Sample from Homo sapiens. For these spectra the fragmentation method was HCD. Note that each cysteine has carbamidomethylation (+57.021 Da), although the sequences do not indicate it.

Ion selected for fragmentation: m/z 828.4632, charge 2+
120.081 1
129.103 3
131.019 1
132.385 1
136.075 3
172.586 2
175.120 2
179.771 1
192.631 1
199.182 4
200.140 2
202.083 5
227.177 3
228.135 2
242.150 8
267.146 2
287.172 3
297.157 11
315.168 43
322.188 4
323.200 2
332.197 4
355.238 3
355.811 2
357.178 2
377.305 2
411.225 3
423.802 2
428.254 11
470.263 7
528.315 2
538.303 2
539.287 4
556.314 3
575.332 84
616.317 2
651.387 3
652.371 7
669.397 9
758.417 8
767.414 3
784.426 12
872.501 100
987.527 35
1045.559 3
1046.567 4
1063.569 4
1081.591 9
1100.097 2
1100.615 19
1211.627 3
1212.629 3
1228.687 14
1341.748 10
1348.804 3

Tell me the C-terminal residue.
Arginine, R.

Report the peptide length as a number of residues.
It contains 15 residues.

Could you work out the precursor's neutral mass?
1654.912 Da [(m/z − 1.00728) × 2].

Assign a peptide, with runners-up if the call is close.
NSILQLDPSIPGVFR
Estimated confidence: 99%

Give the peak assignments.
  175.12 y1
  322.19 y2
  575.33 y5
  872.50 y8
  987.53 y9
  1100.62 y10
  1228.69 y11
  1341.75 y12
  202.08 b2
  315.17 b3
  428.25 b4
  556.31 b5
  669.40 b6
  784.43 b7
  1081.59 b10
  758.42 y7-NH3
  297.16 b3-H2O
  411.23 b4-NH3
  538.30 b5-H2O
  539.29 b5-NH3
  651.39 b6-H2O
  652.37 b6-NH3
  287.17 a3
  528.32 a5
  199.18 int(IL-CO)
  227.18 int(IL)
  242.15 int(LQ)
  355.24 int(ILQ)
  357.18 int(QLD)
  470.26 int(LQLD)
  120.08 imm. F